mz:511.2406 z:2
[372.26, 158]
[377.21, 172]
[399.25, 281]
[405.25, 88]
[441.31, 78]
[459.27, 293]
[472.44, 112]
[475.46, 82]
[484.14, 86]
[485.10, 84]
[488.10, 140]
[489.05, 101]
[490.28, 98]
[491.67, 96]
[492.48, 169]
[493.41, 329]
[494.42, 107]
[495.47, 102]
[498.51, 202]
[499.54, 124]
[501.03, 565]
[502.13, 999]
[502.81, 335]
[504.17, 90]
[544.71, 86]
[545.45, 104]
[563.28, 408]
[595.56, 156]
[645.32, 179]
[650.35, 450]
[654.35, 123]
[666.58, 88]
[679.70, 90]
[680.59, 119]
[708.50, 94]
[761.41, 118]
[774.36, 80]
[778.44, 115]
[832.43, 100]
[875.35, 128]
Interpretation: [Gln->pyro-Glu]-QLFSGEETK (confident)
Modifications: cyclisation to pyroglutamate on the N-terminus
Chemical formula: C45H68N10O17
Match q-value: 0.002
Neutral mass: 1020.467 Da
Order not shown by the fragments: Q1-L2, G5-E6
Labelled peaks:
502.13: p-H2O(2+)
650.35: y6
563.28: y5
459.27: b4
399.25: y7(2+)
645.32: b6
377.21: y3
372.26: b3
875.35: b8
774.36: b7
441.31: b4-H2O

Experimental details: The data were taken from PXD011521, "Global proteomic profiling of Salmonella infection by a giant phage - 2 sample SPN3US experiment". Digestion enzyme: trypsin. Acquired on LTQ Orbitrap Velos. Fragment tolerance: 0.5 m/z.